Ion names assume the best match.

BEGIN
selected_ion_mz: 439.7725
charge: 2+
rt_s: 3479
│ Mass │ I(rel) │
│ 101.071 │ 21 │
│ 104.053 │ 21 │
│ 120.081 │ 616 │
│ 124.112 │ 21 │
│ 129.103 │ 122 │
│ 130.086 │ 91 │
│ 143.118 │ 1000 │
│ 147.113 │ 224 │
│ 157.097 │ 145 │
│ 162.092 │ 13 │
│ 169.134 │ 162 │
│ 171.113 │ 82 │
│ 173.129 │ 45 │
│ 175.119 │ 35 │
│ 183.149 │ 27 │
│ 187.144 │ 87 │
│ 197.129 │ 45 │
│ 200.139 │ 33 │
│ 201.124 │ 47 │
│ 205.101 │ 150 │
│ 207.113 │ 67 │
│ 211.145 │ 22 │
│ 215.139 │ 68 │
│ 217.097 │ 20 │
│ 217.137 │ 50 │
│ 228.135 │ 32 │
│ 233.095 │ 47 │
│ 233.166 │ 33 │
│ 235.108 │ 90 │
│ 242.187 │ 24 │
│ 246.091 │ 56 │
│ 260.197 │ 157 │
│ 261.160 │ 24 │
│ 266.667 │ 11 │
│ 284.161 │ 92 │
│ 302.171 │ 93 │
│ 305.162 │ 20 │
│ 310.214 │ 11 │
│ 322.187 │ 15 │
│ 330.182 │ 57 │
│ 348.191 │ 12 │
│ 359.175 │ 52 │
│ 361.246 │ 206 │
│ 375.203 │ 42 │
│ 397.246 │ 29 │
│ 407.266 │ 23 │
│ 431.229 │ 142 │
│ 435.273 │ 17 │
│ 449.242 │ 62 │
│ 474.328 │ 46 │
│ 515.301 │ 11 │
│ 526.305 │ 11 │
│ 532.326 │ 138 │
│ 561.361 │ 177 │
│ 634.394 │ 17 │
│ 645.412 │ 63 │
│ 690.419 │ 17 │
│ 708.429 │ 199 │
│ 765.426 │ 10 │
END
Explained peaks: 143.118: a2+, 120.081: immonium F, 147.113: y1+, 361.246: y3+, 708.429: y6+, 561.361: y5+, 260.197: y2+, 129.103: y1-H2O+, 302.171: internal SIT, 284.161: internal SIT-H2O, 130.086: y1-NH3+, 235.108: internal FS, 187.144: internal IT-CO, 171.113: b2+, 215.139: internal IT, 207.113: internal FS-CO, 449.242: internal FSIT, 330.182: internal IFS-H2O, 201.124: internal SI, 474.328: y4+, 173.129: internal SI-CO, 197.129: internal IT-H2O, 233.166: internal IF-CO, 261.160: internal IF, 242.187: y2-H2O+, 217.097: internal FS-H2O, 690.419: y6-H2O+, 348.191: internal IFS
Peptide candidates: {"GIFSITLK": "99%"}
Modifications: none; Elemental formula: C42H71N9O11; Theoretical neutral mass: 877.5273 Da; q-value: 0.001; Source protein: Glycoside hydrolase (FUT82_05255, A0A0B7GQ98); Precursor neutral mass: 877.530 Da; Residues whose order the peaks leave open: G1-I2

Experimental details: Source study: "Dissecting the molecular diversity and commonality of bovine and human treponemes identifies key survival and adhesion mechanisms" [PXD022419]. The sample: material: cell pellet. Protein digestion was performed with trypsin. The spectra were recorded on Q Exactive.